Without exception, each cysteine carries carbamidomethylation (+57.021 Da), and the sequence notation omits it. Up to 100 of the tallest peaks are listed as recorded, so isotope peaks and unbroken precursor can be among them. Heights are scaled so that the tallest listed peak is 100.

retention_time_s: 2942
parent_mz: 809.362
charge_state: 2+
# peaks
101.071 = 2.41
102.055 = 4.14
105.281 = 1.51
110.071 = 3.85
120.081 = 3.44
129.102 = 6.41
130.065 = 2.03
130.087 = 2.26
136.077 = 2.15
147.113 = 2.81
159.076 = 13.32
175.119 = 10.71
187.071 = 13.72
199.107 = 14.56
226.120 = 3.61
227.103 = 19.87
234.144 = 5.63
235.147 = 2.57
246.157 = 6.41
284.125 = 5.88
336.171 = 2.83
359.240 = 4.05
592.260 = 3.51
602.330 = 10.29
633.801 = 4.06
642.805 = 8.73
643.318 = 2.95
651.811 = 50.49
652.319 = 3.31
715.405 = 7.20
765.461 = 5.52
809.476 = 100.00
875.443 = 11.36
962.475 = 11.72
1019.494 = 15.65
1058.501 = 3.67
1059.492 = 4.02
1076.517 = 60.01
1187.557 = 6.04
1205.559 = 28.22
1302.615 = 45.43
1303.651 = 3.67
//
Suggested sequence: DAEPEGGSCLNEIAR - confident
Calculated monoisotopic mass: 1616.7100 Da; Share of listed intensity explained: 69%; Bond coverage: 12 of 14; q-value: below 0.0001; Precursor neutral mass: 1616.709 Da; Order not fixed by the main ion series: D1-A2, N11-E12
Assigned peaks: {"102.06": "imm(E)", "159.08": "a2", "175.12": "y1", "187.07": "b2", "199.11": "internal-EP-CO", "227.10": "internal-EP", "246.16": "y2", "284.13": "internal-PEG", "359.24": "y3", "602.33": "y5", "642.81": "y12-H2O++", "651.81": "y12++", "652.32": "y12++ 13C", "715.41": "y6", "875.44": "y7", "962.48": "y8", "1019.49": "y9", "1058.50": "y10-H2O", "1059.49": "y10-NH3", "1076.52": "y10", "1187.56": "y11-H2O", "1205.56": "y11", "1302.62": "y12"}

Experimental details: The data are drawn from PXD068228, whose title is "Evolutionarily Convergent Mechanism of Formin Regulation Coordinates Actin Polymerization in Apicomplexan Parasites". The material is from Toxoplasma gondii ME49. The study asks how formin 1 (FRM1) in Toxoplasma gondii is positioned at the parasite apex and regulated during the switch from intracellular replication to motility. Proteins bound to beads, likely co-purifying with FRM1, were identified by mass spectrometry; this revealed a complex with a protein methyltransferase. Recorded for this sample: strain: ME49; extract: in-gel tryptic digest. Enzymatic digestion was performed using trypsin. Spectra were acquired on Orbitrap Eclipse.